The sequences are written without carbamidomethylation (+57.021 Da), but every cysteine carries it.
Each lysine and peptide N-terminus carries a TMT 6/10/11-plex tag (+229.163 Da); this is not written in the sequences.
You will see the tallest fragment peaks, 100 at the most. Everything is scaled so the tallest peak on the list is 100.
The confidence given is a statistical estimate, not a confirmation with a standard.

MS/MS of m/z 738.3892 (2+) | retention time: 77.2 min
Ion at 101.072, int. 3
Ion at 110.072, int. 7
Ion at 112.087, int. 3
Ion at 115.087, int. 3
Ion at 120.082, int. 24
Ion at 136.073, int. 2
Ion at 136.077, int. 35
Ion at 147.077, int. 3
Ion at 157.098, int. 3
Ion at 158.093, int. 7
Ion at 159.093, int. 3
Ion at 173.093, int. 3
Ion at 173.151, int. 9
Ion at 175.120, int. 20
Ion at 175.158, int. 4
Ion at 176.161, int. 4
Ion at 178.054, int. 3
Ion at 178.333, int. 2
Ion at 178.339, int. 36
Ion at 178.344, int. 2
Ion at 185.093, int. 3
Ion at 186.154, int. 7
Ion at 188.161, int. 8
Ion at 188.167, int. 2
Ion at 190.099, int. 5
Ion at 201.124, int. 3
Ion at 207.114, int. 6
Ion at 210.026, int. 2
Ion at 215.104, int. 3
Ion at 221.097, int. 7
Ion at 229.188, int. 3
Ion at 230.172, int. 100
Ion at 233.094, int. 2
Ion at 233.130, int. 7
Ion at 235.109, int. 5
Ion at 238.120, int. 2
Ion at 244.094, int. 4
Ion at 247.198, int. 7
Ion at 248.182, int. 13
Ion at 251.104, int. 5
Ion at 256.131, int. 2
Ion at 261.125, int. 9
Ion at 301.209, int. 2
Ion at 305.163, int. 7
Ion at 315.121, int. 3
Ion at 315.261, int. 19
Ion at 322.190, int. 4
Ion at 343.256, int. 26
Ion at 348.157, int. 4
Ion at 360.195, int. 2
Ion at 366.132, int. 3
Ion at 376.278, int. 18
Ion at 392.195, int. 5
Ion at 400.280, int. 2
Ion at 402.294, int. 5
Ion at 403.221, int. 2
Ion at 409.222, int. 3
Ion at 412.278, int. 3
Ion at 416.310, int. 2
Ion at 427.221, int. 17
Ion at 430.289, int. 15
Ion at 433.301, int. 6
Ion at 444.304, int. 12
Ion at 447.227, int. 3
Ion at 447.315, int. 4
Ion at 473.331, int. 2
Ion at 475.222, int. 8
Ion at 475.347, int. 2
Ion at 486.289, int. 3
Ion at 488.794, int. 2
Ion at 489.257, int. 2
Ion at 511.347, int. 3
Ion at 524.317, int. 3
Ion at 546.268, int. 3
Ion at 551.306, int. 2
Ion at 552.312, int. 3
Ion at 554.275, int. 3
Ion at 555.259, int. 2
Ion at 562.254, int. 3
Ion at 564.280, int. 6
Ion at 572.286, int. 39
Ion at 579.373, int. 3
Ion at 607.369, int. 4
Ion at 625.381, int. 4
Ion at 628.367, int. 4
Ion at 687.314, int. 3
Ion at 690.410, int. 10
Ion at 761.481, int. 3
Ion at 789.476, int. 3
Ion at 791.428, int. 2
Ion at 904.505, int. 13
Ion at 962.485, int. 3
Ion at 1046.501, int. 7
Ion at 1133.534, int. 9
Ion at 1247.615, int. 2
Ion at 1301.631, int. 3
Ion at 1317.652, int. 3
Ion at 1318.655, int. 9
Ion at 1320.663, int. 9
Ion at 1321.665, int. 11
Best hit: LSPYVN(+0.98)YSFR (confident, 99%)
Modified residues: deamidation on N6
Intensity explained: 52%
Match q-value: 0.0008
Observed mass: 1474.764 Da
Peak identities:
| m/z | ion |
|---|---|
| 175.120 | y1 |
| 322.190 | y2 |
| 409.222 | y3 |
| 572.286 | y4 |
| 687.314 | y5 |
| 1046.501 | y8 |
| 1133.534 | y9 |
| 343.256 | b1 |
| 430.289 | b2 |
| 690.410 | b4 |
| 789.476 | b5 |
| 904.505 | b6 |
| 158.093 | y1-NH3 |
| 305.163 | y2-NH3 |
| 392.195 | y3-NH3 |
| 554.275 | y4-H2O |
| 555.259 | y4-NH3 |
| 412.278 | b2-H2O |
| 315.261 | a1 |
| 402.294 | a2 |
| 761.481 | a5 |
| 348.157 | internal-SPY |
| 360.195 | internal-PYV |
| 366.132 | internal-N(+0.98)YS |
| 447.227 | internal-SPYV |
| 475.222 | internal-PYVN(+0.98) |
| 112.087 | immonium R-NH3 |
| 120.082 | immonium F |
| 136.077 | immonium Y |
| 230.172 | intact tag |

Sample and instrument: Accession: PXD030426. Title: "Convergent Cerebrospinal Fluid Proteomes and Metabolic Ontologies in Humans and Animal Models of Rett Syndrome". Organisms in this study: Homo sapiens and Rattus norvegicus. The digest was prepared with trypsin. Spectra from Orbitrap Fusion Lumos, fragmentation method HCD.